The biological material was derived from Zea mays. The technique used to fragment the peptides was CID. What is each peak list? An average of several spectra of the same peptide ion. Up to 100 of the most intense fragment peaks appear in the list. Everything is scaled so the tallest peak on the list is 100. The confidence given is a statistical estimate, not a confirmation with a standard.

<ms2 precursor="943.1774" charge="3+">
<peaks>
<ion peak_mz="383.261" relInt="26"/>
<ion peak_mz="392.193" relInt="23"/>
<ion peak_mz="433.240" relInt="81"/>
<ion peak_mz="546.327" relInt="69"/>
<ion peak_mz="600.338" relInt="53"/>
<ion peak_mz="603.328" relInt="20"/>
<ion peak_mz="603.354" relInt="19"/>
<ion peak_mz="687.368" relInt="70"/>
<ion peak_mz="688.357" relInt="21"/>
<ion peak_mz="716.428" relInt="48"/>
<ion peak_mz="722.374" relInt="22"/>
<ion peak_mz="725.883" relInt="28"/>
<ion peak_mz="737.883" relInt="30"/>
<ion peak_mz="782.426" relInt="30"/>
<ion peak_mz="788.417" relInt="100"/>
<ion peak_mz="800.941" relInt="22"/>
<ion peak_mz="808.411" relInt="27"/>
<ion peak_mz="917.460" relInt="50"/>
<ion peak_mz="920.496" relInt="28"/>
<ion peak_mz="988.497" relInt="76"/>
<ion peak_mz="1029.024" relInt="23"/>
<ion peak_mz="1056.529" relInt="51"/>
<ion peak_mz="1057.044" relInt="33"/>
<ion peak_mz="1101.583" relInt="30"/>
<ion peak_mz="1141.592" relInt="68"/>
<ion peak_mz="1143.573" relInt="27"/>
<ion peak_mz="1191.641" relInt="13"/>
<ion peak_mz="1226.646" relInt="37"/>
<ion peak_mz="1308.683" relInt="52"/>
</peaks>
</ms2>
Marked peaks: [(600.34, "y5+"), (687.37, "y6+ +S"), (788.42, "y7+ +T"), (917.46, "y8+ +E"), (988.50, "y9+ +A"), (1101.58, "y10+ +I"), (737.88, "y13++ +PLY"), (1056.53, "y20++"), (1141.59, "y22++ +GI"), (1226.65, "y24++ +GI"), (433.24, "b4+"), (546.33, "b5+ +I"), (603.35, "b6+ +G"), (716.43, "b7+ +I"), (725.88, "b15++"), (782.43, "b16++ +L"), (920.50, "b18++ +YI"), (1057.04, "y20++ 13C")]
Leading candidate: VLYGIGIGLAMHGAPLYIAETSPSQIR (99%)
PTMs: none
Share of listed intensity explained: 77%